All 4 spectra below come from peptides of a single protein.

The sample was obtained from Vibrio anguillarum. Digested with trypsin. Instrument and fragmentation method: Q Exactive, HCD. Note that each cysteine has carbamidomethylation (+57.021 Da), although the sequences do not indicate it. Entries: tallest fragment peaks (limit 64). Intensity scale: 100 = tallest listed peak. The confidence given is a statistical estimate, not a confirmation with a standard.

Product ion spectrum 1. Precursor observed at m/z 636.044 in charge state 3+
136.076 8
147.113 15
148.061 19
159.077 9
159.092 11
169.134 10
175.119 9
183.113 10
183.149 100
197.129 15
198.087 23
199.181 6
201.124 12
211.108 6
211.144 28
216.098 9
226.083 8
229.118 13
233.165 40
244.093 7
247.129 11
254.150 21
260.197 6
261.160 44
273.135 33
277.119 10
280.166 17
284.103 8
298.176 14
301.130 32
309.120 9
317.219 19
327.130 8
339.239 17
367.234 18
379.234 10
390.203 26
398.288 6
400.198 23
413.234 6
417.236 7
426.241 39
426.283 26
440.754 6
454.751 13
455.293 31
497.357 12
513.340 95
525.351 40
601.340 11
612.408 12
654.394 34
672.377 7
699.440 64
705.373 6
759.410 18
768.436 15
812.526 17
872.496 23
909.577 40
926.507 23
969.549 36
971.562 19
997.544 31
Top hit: RGLVVENTGAPISVPVGIK
Confidence in the match: 99%
Marked peaks:
y_1: 147.113
internal PVG: 254.150
y_2: 260.197
internal PIS-H2O: 280.166
internal PIS: 298.176
y_3: 317.219
internal PVGI: 367.234
a_4: 398.288
b_8-H2O²⁺: 426.241
b_4: 426.283
b_9-H2O²⁺: 454.751
y_9²⁺: 455.293
a_5: 497.357
y_5: 513.340
b_5: 525.351
y_6: 612.408
b_6: 654.394
y_7: 699.440
b_7: 768.436
y_8: 812.526
y_9: 909.577
b_9: 926.507
a_10: 969.549
b_10: 997.544
Probably co-isolated: NWVLSAGVVNGR/2 at m/z 636.35, with y_1 175.119, b_2 301.130, b_3 400.198, y_6 601.340, y_7 672.377, y_8 759.410, y_9 872.496, y_10 971.562

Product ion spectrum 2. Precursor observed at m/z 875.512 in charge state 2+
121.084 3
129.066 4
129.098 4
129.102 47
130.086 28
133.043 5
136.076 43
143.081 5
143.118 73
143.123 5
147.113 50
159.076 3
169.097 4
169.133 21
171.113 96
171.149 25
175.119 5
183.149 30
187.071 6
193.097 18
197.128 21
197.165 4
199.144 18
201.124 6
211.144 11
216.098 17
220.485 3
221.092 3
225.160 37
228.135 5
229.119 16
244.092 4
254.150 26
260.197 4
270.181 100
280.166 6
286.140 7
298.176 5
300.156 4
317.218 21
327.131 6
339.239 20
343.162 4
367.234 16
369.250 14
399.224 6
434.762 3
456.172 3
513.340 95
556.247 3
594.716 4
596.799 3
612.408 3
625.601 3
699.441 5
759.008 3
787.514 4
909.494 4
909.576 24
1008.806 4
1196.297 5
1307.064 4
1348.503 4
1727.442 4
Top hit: GLVVENTGAPISVPVGIK
Confidence in the match: 99%
Marked peaks:
internal GA: 129.066
y_1-H2O: 129.102
y_1-NH3: 130.086
a_2: 143.118
y_1: 147.113
internal TG: 159.076
internal AP: 169.097
internal VP-CO: 169.133
b_2: 171.113
internal VV-CO: 171.149
internal PI-CO: 183.149
internal VP: 197.128
internal VV: 199.144
internal IS: 201.124
internal PI: 211.144
internal NT: 216.098
internal VE: 229.119
internal EN: 244.092
internal PVG: 254.150
y_2: 260.197
b_3: 270.181
internal PIS-H2O: 280.166
internal PIS: 298.176
y_3: 317.218
internal VEN: 343.162
internal PVGI: 367.234
b_4: 369.250
y_5: 513.340
y_6: 612.408
y_7: 699.441
y_9: 909.576

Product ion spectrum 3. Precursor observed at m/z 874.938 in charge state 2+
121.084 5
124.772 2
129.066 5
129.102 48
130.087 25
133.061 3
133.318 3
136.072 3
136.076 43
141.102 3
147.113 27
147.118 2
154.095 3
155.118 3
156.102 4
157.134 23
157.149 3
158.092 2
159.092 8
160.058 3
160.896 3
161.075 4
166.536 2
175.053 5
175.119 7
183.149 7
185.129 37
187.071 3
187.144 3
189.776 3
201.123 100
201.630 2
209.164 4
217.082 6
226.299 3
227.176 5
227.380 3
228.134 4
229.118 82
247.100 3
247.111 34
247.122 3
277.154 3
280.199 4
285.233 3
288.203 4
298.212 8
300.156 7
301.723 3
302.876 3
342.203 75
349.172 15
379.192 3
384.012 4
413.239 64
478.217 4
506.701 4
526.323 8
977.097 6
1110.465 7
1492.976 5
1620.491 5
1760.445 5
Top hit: DIIAILGMDELSESDK
Confidence in the match: 99%
Marked peaks:
y_1-H2O: 129.102
y_1-NH3: 130.087
y_1: 147.113
internal IA-CO: 157.134
internal IA: 185.129
a_2: 201.123
internal SE: 217.082
internal II: 227.176
b_2: 229.118
internal IIA: 298.212
b_3: 342.203
y_3: 349.172
b_4: 413.239
y_4: 478.217
b_5: 526.323
y_10: 1110.465

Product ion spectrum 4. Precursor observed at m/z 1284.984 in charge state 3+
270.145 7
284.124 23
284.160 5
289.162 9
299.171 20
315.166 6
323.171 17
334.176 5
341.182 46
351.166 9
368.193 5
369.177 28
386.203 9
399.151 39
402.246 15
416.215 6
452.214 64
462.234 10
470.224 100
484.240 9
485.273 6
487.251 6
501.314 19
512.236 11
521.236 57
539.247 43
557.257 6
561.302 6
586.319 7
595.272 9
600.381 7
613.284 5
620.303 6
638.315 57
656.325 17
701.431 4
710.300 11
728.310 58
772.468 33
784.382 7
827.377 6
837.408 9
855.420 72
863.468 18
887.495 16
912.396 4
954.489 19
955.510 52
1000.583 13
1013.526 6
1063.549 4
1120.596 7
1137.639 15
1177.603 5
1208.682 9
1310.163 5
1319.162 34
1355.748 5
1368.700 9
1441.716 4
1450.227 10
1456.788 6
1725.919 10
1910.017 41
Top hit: [Gln->pyro-Glu]-QGSITSVQAVYVPADDLTDPSPATTFAHLDATVVLNR
Confidence in the match: 99%
Marked peaks:
internal PAT: 270.145
internal PAD: 284.124
y_2: 289.162
internal VQA: 299.171
internal SVQ: 315.166
internal AVY: 334.176
a_4: 341.182
b_4-H2O: 351.166
b_4: 369.177
internal SVQA: 386.203
internal PADD: 399.151
y_3: 402.246
internal TSVQ: 416.215
b_5-H2O: 452.214
internal QAVY: 462.234
b_5: 470.224
y_4: 501.314
internal PADDL: 512.236
b_6-H2O: 539.247
b_6: 557.257
y_5: 600.381
internal PADDLT: 613.284
b_7-H2O: 638.315
b_7: 656.325
y_6: 701.431
y_7: 772.468
b_8: 784.382
b_9-H2O: 837.408
b_9: 855.420
y_16²⁺: 863.468
y_8: 887.495
b_10: 954.489
y_18²⁺: 955.510
y_9: 1000.583
y_20²⁺: 1063.549
y_10: 1137.639
y_22²⁺: 1177.603
y_11: 1208.682
y_25-H2O²⁺: 1310.163
y_25²⁺: 1319.162
y_12: 1355.748
y_26²⁺: 1368.700
y_27-NH3²⁺: 1441.716
y_27²⁺: 1450.227
y_13: 1456.788
y_16: 1725.919
y_18: 1910.017

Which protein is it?
ATP synthase subunit beta (atpD, A0A191W7F8).

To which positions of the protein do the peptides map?
RGLVVENTGAPISVPVGIK (65-83), GLVVENTGAPISVPVGIK (66-83), QGSITSVQAVYVPADDLTDPSPATTFAHLDATVVLNR (295-331), DIIAILGMDELSESDK (380-395).

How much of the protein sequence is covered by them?
Of the 467 residues in the protein, the peptides cover 72, or 15%.